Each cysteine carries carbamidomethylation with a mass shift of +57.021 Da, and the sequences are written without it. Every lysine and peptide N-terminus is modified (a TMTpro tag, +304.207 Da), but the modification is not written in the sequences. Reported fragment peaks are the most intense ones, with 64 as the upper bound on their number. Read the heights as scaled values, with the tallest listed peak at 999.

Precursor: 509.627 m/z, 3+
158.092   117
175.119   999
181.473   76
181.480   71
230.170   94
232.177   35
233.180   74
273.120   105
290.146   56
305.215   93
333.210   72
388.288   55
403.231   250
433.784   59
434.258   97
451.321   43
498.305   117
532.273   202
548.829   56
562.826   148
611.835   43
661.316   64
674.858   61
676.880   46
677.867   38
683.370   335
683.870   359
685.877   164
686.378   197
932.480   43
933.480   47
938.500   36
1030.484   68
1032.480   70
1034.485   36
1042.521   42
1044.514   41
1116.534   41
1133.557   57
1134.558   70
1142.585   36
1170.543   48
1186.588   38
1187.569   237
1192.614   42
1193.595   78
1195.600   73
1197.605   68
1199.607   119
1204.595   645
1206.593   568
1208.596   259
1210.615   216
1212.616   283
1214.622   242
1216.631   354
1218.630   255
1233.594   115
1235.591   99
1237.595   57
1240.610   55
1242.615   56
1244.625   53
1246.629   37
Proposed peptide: EKEELDR (75%); or EKEEIDR (20%)
These differ only by I and L, which have the same mass.
Neutral mass: 1525.859 Da
Peak identities, taking the likeliest candidate:
158.09 → y1-NH3
175.12 → y1
273.12 → y2-NH3
290.15 → y2
305.22 → intact tag
403.23 → y3
433.78 → b2(2+)
434.26 → b1
498.31 → b3(2+)
532.27 → y4
562.83 → b4(2+)
661.32 → y5
676.88 → b6(2+)

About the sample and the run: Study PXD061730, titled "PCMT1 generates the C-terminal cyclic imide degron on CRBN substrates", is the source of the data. Species listed for the study: Homo sapiens and Mus musculus. Sample details: run type: fraction series; material: hippocampus; tmt channels: wild type and Crbn knockout mice (4 each); fraction: 7. Protein digestion was performed with trypsin. Instrument: Orbitrap Eclipse; fragmentation: HCD.